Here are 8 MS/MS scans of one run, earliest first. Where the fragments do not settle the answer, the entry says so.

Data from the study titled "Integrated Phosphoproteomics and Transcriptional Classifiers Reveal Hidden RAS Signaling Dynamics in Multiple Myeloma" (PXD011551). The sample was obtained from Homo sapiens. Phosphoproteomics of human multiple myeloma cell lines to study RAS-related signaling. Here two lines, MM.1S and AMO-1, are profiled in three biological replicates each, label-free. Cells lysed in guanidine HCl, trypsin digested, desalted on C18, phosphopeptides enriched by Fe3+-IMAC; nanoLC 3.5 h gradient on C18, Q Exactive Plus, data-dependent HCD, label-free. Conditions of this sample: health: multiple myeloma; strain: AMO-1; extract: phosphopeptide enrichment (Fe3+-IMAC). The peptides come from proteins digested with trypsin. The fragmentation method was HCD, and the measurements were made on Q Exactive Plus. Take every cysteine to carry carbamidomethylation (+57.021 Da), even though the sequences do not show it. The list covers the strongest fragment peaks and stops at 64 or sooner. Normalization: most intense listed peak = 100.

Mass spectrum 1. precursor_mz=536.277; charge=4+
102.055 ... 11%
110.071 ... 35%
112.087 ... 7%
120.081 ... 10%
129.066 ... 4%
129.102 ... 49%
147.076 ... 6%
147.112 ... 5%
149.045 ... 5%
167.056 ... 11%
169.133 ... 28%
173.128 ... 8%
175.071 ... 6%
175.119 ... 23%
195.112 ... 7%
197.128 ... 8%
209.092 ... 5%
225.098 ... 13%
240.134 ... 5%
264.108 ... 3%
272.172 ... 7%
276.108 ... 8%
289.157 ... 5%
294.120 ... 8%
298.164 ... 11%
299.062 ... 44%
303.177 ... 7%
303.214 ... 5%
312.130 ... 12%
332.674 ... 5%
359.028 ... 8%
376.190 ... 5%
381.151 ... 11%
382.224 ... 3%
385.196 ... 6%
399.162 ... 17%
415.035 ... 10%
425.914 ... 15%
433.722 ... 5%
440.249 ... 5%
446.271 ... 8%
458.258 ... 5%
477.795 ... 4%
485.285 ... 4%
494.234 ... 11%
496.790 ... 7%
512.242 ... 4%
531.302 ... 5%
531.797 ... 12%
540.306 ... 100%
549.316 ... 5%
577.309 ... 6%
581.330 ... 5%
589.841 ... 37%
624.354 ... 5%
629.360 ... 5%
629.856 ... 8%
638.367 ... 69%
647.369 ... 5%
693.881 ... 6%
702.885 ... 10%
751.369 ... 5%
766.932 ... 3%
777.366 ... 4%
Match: SSHSIKEPVSTLHRLS(ph)QR 0.75; alternatively SSHSIKEPVST(ph)LHRLSQR 0.20
These differ only in where the modification sits.
Peaks accounted for (first sequence): 102.055 imm(E) | 110.071 imm(H) | 112.087 imm(R-NH3) | 147.076 a2 | 169.133 int(PV-CO) | 175.071 b2 | 175.119 y1 | 197.128 int(PV) | 225.098 int(SH) | 294.120 b3-H2O | 303.177 y2 | 312.130 b3 | 376.190 b7-H2O++ | 381.151 b4-H2O | 385.196 b7++ | 399.162 b4 | 433.722 b8++ | 446.271 y7-H3PO4++ | 458.258 int(SIKE) | 485.285 y4-H3PO4 | 494.234 b5-H2O | 496.790 y8-H3PO4++ | 512.242 b5 | 540.306 y9-H3PO4++ | 589.841 y10-H3PO4++ | 638.367 y11-H3PO4++ | 702.885 y12-H3PO4++ | 751.369 b7-H2O | 766.932 y13-H3PO4++

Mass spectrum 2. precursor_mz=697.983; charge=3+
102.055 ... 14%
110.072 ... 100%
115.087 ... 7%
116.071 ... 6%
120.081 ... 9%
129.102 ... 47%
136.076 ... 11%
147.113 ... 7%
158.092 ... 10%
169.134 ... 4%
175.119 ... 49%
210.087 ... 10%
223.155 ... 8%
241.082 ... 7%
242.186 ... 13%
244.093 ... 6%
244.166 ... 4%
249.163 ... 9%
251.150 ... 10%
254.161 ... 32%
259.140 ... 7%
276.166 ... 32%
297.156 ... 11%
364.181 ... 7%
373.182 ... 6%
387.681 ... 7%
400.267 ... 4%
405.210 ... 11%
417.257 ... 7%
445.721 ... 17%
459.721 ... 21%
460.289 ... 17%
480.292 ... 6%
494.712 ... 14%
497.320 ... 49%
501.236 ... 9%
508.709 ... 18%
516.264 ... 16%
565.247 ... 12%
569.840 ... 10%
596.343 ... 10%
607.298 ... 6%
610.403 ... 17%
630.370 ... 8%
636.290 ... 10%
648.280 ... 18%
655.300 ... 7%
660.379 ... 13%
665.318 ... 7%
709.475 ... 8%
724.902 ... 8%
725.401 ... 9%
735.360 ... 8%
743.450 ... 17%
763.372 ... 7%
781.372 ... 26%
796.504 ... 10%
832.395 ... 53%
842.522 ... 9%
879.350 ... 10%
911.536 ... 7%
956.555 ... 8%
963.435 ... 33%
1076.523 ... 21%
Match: RPS(ph)FSSHHLMPCDTLAR 0.35; alternatively RPSFS(ph)SHHLMPCDTLAR 0.35; alternatively RPSFSS(ph)HHLMPCDTLAR 0.20
These differ only in where the modification sits.
Peaks accounted for (first sequence): 110.072 imm(H) | 120.081 imm(F) | 158.092 y1-NH3 | 175.119 y1 | 223.155 int(HL-CO) | 251.150 int(HL) | 254.161 b2 | 459.721 b8-H3PO4++ | 460.289 y4 | 508.709 b8++ | 516.264 b9-H3PO4++ | 565.247 b9++ | 607.298 y10++ | 665.318 parent-H3PO4+++ | 781.372 b7-H3PO4 | 832.395 y7 | 879.350 b7 | 963.435 y8 | 1076.523 y9

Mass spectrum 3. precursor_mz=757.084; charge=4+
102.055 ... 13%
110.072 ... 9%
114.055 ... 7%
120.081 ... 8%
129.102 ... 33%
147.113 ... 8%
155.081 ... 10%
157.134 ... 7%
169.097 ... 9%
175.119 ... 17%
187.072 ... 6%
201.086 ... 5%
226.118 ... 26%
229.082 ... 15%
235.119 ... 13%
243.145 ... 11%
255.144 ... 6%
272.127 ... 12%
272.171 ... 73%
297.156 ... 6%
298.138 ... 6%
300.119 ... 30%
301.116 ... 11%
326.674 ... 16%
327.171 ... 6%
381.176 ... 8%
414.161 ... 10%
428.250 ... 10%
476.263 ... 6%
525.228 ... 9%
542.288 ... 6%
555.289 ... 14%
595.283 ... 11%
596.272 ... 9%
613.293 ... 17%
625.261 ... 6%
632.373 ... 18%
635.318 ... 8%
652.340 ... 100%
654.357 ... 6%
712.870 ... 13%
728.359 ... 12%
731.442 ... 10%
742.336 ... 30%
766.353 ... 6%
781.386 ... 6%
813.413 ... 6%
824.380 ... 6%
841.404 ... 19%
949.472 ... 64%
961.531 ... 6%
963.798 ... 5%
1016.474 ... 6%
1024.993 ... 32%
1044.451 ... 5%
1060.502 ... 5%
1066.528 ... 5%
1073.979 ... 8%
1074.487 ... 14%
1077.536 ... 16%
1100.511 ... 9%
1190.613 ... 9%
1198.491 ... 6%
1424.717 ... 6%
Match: ADANKAEVPGAT(ph)GGDS(ph)PHLQPAEPPGEPR 0.90
Chemical formula: C121H191N37O50P2
Cleavages seen: 10 of 28
Peaks accounted for: 102.055 imm(E) | 110.072 imm(H) | 155.081 int(PG) | 169.097 int(PA) | 175.119 y1 | 187.072 b2 | 201.086 int(AE) | 226.118 int(QP) | 235.119 int(PH) | 243.145 int(NK) | 255.144 y2-NH3 | 272.171 y2 | 297.156 int(QPA) | 298.138 int(PAE) | 301.116 int(DAN) | 326.674 y6++ | 381.176 int(EPPG) | 428.250 int(KAEV) | 476.263 int(PHLQ) | 555.289 y5 | 635.318 y6-NH3 | 652.340 y6 | 712.870 y13++ | 781.386 y7 | 949.472 y9 | 1060.502 y10-NH3 | 1073.979 b22-H3PO4++ | 1074.487 b22-H3PO4++ M+1 | 1077.536 y10 | 1190.613 y11 | 1424.717 y13

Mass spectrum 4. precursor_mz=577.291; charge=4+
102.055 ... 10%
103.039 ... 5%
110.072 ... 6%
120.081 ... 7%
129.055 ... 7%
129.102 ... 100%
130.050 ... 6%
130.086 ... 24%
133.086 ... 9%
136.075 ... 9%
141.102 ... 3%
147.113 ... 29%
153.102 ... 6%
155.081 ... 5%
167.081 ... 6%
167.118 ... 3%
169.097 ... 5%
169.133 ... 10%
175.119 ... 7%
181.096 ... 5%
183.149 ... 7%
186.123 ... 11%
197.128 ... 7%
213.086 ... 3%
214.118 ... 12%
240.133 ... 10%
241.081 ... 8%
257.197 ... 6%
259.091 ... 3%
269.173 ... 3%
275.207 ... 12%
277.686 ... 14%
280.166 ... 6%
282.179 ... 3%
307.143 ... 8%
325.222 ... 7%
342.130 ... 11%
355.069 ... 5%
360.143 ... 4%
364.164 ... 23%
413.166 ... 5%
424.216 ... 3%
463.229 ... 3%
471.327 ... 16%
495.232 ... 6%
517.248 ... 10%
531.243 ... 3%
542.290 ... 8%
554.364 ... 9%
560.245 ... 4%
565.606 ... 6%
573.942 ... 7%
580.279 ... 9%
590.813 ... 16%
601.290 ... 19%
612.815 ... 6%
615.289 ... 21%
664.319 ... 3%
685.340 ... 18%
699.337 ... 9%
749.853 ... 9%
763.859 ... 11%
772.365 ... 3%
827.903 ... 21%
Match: SETAPLAPT(ph)IPAPAEKT(ph)PVKK 0.35; alternatively S(ph)ETAPLAPTIPAPAEKT(ph)PVKK 0.15; alternatively SET(ph)APLAPTIPAPAEKT(ph)PVKK 0.10; alternatively another sequence or form 0.40
These differ only in where the modification sits.
Peaks accounted for (first sequence): 102.055 imm(E) | 129.102 y1-H2O | 130.086 y1-NH3 | 147.113 y1 | 257.197 y2-H2O | 275.207 y2 | 277.686 y5-H3PO4++ | 471.327 y4 | 554.364 y5-H3PO4 | 827.903 b16++

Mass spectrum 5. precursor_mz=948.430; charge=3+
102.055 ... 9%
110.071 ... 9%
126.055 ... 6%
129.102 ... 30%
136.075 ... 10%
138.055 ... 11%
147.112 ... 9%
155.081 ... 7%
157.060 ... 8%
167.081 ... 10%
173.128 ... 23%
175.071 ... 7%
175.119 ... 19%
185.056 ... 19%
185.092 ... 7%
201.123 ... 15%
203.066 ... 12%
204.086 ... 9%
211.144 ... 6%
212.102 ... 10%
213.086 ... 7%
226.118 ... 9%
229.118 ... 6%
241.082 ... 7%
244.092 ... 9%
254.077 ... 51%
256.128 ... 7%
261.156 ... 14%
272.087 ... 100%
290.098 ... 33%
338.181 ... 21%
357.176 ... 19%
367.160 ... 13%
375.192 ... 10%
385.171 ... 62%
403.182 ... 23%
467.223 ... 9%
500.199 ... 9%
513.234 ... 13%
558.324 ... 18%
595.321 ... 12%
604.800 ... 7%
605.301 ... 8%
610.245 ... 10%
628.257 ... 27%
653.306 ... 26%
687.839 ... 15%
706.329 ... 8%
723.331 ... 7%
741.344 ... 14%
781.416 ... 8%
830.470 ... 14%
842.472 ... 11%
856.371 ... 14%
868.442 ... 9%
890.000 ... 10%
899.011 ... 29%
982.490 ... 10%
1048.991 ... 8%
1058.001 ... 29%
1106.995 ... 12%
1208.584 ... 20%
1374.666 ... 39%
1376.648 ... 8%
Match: DSSIIDPGTEQDLPS(ph)PENSSVKEYR 0.99
Chemical formula: C116H184N31O50P
Cleavages seen: 12 of 24
Peaks accounted for: 102.055 imm(E) | 136.075 imm(Y) | 155.081 int(PG) | 173.128 int(SI-CO) | 175.071 a2 | 175.119 y1 | 185.056 b2-H2O | 185.092 int(DP-CO) | 201.123 int(SI) | 203.066 b2 | 211.144 int(LP) | 213.086 int(DP) | 229.118 int(ID) | 244.092 int(QD) | 256.128 int(PGT) | 272.087 b3-H2O | 290.098 b3 | 338.181 y2 | 357.176 int(QDL) | 385.171 b4-H2O | 403.182 b4 | 467.223 y3 | 595.321 y4 | 604.800 y10++ | 605.301 y10++ M+1 | 628.257 int(PGTEQD) | 687.839 y12-H3PO4++ | 781.416 y6 | 868.442 y7 | 982.490 y8 | 1058.001 y19-H3PO4++ | 1106.995 y19++ | 1208.584 y10 | 1374.666 y12-H3PO4

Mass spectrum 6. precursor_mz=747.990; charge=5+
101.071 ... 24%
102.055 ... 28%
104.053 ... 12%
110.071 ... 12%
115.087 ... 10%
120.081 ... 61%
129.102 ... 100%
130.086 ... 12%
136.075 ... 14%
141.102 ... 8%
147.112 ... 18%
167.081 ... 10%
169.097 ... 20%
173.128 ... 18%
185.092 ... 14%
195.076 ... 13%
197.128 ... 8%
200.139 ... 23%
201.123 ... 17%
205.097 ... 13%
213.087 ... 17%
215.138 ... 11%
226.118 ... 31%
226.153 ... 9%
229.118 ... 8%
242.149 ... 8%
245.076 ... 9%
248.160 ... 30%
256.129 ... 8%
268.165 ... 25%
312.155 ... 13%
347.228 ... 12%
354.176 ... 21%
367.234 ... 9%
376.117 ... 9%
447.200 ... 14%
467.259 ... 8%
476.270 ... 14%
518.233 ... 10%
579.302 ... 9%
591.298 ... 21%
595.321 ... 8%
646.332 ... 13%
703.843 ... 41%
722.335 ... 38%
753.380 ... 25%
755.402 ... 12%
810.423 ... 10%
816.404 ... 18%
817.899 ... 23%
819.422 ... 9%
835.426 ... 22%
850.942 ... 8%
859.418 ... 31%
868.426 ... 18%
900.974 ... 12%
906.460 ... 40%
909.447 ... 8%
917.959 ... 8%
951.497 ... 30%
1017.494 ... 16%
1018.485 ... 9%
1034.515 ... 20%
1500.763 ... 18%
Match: FGGGQAKTS(ph)PKPAVVETVTTAKPQQIQALMDEVTK 0.90; alternatively FGGGQAKT(ph)SPKPAVVETVTTAKPQQIQALMDEVTK 0.10
These differ only in where the modification sits.
Chemical formula: C160H268N43O55PS
Cleavages seen: 21 of 34
Peaks accounted for (first sequence): 101.071 imm(Q) | 102.055 imm(E) | 104.053 imm(M) | 120.081 imm(F) | 129.102 y1-H2O | 130.086 y1-NH3 | 141.102 int(PA-CO) | 147.112 y1 | 169.097 int(PA) | 173.128 int(TV-CO) | 200.139 int(AK) | 201.123 int(TV) | 205.097 b2 | 226.118 int(PQ) | 226.153 int(PK) | 229.118 int(VE) | 242.149 int(QI) | 245.076 int(DE) | 248.160 y2 | 268.165 int(PAV) | 347.228 y3 | 354.176 int(PQQ) | 367.234 int(PAVV) | 376.117 int(MDE) | 447.200 b5 | 467.259 int(PQQI) | 476.270 y4 | 518.233 b6 | 591.298 y5 | 595.321 int(PQQIQ) | 646.332 b7 | 703.843 b14++ | 722.335 y6 | 753.380 b15++ | 810.423 y22+++ | 816.404 b9-H3PO4 | 817.899 b16++ | 819.422 b17-H3PO4++ | 835.426 y7 | 859.418 b17-H2O++ | 868.426 b17++ | 900.974 y16++ | 906.460 y8 | 909.447 b18-NH3++ | 917.959 b18++ | 951.497 y17++ | 1017.494 y9-NH3 | 1034.515 y9 | 1500.763 y13

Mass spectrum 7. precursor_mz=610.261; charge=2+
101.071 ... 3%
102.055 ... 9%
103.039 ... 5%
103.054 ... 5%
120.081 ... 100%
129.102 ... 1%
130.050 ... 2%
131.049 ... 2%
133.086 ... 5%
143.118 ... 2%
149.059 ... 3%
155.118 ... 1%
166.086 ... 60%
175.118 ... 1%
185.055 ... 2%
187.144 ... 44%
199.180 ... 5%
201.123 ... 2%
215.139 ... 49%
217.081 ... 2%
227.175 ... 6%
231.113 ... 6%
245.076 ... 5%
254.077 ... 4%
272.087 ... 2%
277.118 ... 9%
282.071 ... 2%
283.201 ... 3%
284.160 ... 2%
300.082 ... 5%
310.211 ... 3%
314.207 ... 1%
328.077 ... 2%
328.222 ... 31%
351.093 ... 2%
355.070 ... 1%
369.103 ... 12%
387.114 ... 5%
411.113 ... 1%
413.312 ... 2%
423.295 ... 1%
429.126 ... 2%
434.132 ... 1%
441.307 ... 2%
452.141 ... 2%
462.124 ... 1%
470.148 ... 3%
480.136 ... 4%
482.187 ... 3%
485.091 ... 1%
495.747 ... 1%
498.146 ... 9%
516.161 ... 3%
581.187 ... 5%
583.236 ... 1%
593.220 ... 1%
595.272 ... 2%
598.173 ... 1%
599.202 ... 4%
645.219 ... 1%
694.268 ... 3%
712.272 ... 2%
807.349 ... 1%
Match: TLLLS(ph)SDDEF 0.50; alternatively TLLLSS(ph)DDEF 0.40
These differ only in where the modification sits.
Peaks accounted for (first sequence): 102.055 imm(E) | 120.081 imm(F) | 166.086 y1 | 187.144 a2 | 199.180 int(LL-CO) | 215.139 b2 | 217.081 int(DE-CO) | 227.175 int(LL) | 245.076 int(DE) | 277.118 y2-H2O | 310.211 b3-H2O | 328.222 b3 | 413.312 a4 | 423.295 b4-H2O | 441.307 b4 | 485.091 int(S(ph)SDD)

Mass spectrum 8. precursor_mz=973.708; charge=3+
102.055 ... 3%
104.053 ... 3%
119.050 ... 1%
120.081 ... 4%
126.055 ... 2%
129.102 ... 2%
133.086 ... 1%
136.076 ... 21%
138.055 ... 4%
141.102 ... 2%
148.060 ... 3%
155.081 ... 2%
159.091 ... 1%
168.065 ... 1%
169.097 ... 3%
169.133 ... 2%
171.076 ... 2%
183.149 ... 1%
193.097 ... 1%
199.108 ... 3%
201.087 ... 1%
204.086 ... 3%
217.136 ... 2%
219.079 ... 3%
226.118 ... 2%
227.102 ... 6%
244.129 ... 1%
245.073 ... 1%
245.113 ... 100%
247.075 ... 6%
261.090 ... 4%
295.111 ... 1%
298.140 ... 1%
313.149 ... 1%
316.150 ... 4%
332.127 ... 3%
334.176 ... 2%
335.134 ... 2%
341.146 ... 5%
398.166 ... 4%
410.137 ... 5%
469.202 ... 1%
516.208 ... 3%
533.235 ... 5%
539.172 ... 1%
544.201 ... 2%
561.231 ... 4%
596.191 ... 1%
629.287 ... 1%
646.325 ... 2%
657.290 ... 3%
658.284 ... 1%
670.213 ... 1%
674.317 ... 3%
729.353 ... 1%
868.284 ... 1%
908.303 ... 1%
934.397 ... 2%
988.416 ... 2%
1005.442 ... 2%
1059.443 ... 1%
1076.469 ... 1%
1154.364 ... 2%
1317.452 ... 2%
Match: DMYMES(ph)EGGDGYLAPENGYLMEAAPE 0.50; alternatively DMYMESEGGDGYLAPENGY(ph)LMEAAPE 0.20; alternatively DMYMESEGGDGY(ph)LAPENGYLMEAAPE 0.20
These differ only in where the modification sits.
Peaks accounted for (first sequence): 102.055 imm(E) | 104.053 imm(M) | 136.076 imm(Y) | 141.102 int(AP-CO) | 148.060 y1 | 169.097 int(AP) | 201.087 int(EA) | 219.079 a2 | 227.102 y2-H2O | 245.113 y2 | 247.075 b2 | 261.090 int(ME) | 295.111 int(MY) | 298.140 y3-H2O | 316.150 y3 | 332.127 int(MEA) | 334.176 int(GYL) | 335.134 int(NGY) | 341.146 int(PEN) | 398.166 int(PENG) | 410.137 b3 | 561.231 int(PENGY) | 674.317 int(PENGYL) | 868.284 b7-H3PO4 | 1076.469 y10-H2O